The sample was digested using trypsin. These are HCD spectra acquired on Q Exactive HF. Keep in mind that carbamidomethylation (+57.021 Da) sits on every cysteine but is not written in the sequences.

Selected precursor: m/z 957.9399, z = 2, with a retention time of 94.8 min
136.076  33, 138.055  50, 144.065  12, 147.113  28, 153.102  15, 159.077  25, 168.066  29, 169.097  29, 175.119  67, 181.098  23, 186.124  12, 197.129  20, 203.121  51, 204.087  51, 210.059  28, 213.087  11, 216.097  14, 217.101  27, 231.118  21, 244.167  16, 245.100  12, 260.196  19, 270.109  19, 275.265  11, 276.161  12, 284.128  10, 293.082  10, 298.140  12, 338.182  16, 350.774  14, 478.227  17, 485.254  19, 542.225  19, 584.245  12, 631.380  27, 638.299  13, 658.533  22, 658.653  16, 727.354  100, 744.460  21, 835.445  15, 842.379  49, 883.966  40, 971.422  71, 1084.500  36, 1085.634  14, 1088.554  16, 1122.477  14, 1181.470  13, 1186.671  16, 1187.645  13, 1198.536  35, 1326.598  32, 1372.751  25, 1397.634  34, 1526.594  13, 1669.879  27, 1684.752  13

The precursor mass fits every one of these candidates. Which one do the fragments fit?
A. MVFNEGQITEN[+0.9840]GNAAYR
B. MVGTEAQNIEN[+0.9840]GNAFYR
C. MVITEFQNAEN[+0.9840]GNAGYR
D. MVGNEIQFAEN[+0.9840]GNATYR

B, peptide MVGTEAQNIEN[+0.9840]GNAFYR.

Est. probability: 0.99
Peaks accounted for:
727.354  y6
971.422  y8
175.119  y1
203.121  a2
842.379  y7
1084.500  y9
1198.536  y10
1397.634  y12
136.076  immonium Y
1326.598  y11
159.077  int. GT
231.118  b2
485.254  y3
338.182  y2
1684.752  y15